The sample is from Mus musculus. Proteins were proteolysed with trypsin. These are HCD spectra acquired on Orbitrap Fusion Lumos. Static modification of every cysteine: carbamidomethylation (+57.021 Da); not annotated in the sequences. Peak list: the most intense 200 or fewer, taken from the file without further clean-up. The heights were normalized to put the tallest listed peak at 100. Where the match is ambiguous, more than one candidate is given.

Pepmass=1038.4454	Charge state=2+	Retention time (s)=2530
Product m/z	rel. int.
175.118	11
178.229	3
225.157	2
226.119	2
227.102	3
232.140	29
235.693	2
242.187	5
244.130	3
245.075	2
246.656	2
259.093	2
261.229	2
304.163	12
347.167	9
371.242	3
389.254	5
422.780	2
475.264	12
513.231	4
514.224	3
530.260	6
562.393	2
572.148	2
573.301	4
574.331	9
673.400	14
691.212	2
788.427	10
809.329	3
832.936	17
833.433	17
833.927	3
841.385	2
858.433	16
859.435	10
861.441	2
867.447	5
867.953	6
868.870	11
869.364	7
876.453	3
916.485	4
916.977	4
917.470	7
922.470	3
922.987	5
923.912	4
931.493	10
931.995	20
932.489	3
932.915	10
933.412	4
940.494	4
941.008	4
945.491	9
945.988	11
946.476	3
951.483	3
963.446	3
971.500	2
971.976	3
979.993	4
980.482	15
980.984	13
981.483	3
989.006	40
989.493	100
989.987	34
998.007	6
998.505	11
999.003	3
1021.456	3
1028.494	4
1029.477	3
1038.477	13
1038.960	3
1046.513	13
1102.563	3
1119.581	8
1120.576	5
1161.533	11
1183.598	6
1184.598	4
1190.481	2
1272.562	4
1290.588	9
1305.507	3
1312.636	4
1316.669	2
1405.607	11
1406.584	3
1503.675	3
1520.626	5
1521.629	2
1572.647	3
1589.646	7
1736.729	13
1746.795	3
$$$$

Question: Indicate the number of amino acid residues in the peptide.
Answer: Residue count: 17.

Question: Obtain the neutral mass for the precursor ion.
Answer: Applying (m/z − 1.00728) × 2 yields 2074.876 Da.

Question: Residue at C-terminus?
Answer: R = arginine.

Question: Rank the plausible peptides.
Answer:
1. LKFS[Phospho]DDEDEEDVVKDGR [near certain]

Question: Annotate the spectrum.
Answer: y2+ = 232.140 | y6+ = 673.400 | y9+ = 1046.513 | y15-H3PO4+ = 1736.729 | y4+ = 475.264 | y15-H3PO4++ = 868.870 | y1+ = 175.118 | y12+ = 1405.607 | y10+ = 1161.533 | y7+ = 788.427 | y16-H3PO4++ = 932.915 | y5+ = 574.331 | y11+ = 1290.588 | y3+ = 347.167 | y15-H3PO4++ isotope = 869.364 | y8+ = 917.470 | y14-H3PO4+ = 1589.646 | y13+ = 1520.626 | b2+ = 242.187 | b3+ = 389.254 | y11-H2O+ = 1272.562 | y9-H2O+ = 1028.494 | y16-H3PO4++ isotope = 933.412 | b5-H3PO4+ = 573.301 | b11-H3PO4+ = 1305.507 | b3-H2O+ = 371.242 | y9-NH3+ = 1029.477 | y13+ isotope = 1521.629 | b10-H3PO4+ = 1190.481 | b2-NH3+ = 225.157